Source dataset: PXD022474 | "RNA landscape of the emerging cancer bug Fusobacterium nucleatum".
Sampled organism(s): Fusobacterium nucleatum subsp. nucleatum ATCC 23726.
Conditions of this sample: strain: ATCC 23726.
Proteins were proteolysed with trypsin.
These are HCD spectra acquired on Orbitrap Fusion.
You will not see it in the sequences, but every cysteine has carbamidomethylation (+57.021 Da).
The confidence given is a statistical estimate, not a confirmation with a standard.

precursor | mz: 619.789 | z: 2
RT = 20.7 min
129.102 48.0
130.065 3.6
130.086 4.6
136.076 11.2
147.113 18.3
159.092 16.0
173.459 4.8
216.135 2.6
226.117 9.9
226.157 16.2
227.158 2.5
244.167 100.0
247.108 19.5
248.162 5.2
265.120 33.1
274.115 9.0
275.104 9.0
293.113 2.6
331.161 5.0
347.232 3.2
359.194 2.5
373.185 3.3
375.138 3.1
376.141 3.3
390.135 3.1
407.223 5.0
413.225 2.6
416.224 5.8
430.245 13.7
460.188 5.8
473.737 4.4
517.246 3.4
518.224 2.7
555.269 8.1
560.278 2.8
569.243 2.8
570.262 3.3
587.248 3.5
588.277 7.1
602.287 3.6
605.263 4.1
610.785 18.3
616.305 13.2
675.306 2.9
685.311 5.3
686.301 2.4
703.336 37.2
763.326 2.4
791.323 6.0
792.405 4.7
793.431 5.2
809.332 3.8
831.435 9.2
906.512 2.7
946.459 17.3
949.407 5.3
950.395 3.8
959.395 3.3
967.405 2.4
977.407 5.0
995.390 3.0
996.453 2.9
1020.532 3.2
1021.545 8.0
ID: EYDKSGEWPK (99%)
Calculated monoisotopic mass: 1237.5615 Da; Cleavages seen: 8 of 9; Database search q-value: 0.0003
Marked peaks: 244.167 = y2; 129.102 = y1-H2O; 703.336 = y6; 265.120 = a2; 610.785 = precursor-H2O++; 147.113 = y1; 946.459 = y8; 226.157 = y2-H2O; 159.092 = imm. W; 430.245 = y3; 616.305 = y5; 136.076 = imm. Y; 831.435 = y7; 275.104 = b2-H2O; 555.269 = y9++; 791.323 = b7-H2O; 416.224 = y7++; 331.161 = int. DKS; 407.223 = y7-H2O++; 977.407 = b8-H2O; 130.086 = y1-NH3; 473.737 = y8++; 605.263 = b5-H2O; 809.332 = b7; 390.135 = b3-H2O; 518.224 = b4-H2O; 413.225 = y3-NH3; 216.135 = int. KS; 293.113 = b2; 686.301 = y6-NH3